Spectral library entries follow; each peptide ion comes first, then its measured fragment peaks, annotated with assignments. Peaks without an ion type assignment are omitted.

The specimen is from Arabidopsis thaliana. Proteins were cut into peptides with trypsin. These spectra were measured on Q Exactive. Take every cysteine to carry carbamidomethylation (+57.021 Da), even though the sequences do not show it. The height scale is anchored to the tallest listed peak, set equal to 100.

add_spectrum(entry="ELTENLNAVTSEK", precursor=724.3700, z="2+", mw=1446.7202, productMz=np.array([363.189, 464.236, 563.310, 634.341, 748.391, 861.468, 975.512, 1104.558, 1205.598]), ab=np.array([28, 66, 17, 36, 84, 57, 100, 39, 86]), ion=["y3", "y4", "y5", "y6", "y7", "y8", "y9", "y10", "y11"])
ID confidence: 0.99

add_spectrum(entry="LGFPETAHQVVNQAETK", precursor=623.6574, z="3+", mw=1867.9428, productMz=np.array([517.930, 536.247, 690.339, 716.365, 727.869, 776.396, 789.415, 878.441, 888.480, 999.505, 1062.550, 1153.600]), ab=np.array([13, 13, 14, 28, 14, 100, 27, 22, 18, 19, 10, 17]), ion=["y14+++", "PETAH internal", "y6", "b7", "y13++", "y14++", "y7", "y16++", "y8", "y9-NH3", "b10-H2O", "y10"])
ID confidence: 0.99

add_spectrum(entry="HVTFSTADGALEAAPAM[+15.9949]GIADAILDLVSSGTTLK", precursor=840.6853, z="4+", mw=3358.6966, productMz=np.array([430.202, 458.713, 486.240, 494.232, 519.312, 550.775, 572.282, 615.297, 650.818, 655.316, 675.361, 693.376, 726.358, 744.370, 792.442, 859.392, 905.537, 916.417, 987.456, 995.036, 1020.564, 1100.543, 1133.651, 1229.599, 1246.730, 1300.621, 1317.755, 1371.658, 1432.793, 1503.832]), ab=np.array([5, 20, 11, 27, 8, 21, 5, 23, 10, 3, 3, 39, 4, 7, 28, 6, 18, 19, 100, 29, 44, 28, 52, 20, 17, 15, 8, 60, 23, 31]), ion=["b8++", "b9++", "PAM[+15.9949]GI internal", "b10++", "y5", "b11++", "b5", "b12++", "b13++", "b6-H2O", "y7-H2O", "y7", "b7-H2O", "b7", "y8", "b8", "y9", "b9", "b10", "y20++", "y10", "b11", "y11", "b12", "y12", "b13", "y13", "b14", "y14", "y15"])
ID confidence: 0.99